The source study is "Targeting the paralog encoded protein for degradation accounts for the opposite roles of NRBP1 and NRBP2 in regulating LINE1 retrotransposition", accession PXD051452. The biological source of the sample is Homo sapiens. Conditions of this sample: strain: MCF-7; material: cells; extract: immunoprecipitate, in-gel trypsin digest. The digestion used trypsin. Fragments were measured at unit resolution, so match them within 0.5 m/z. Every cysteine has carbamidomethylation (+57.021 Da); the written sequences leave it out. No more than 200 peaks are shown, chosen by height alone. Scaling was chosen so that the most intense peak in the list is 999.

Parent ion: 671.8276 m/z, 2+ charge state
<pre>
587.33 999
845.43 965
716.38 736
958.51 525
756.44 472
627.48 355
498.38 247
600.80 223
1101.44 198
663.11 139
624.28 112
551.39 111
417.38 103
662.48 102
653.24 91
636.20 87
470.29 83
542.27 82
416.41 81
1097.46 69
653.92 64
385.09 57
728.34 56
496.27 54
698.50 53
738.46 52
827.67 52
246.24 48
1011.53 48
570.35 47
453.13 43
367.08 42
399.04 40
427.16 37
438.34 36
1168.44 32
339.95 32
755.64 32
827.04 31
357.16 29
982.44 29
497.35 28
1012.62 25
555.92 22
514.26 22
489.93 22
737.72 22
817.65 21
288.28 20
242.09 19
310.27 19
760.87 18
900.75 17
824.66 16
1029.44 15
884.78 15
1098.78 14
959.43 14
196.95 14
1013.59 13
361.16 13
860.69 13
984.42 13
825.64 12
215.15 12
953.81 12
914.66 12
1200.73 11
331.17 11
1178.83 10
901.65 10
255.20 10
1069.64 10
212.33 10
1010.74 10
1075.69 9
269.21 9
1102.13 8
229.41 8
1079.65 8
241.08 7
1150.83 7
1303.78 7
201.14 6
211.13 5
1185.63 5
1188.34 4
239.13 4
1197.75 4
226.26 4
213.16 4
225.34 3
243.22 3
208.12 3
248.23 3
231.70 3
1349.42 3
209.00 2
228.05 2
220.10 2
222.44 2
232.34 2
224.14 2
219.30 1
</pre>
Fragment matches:
587.33  y5+
845.43  y7+
716.38  y6+
958.51  y8+
756.44  b7+
627.48  b6+
498.38  b5+
600.80  y10++
1101.44  y9+
663.11  prec-H2O++
551.39  y9++
636.20  y11++
470.29  a5+
542.27  y9-H2O++
1097.46  b10+
728.34  a7+
698.50  y6-H2O+
738.46  b7-H2O+
246.24  y2+
570.35  y5-NH3+
1168.44  b11+
982.44  b9+
959.43  y8+ M+1
Peptide candidates:
- AAVE(me)LEEPEDAR: 0.90
Formula: C56H91N15O23 | Monoisotopic mass: 1341.6412 Da | Mass error: -0.4 ppm | Explained intensity: 77% | Taxon: Homo sapiens | Observed mass: 1341.641 Da | Order not fixed by the main ion series: P8-E9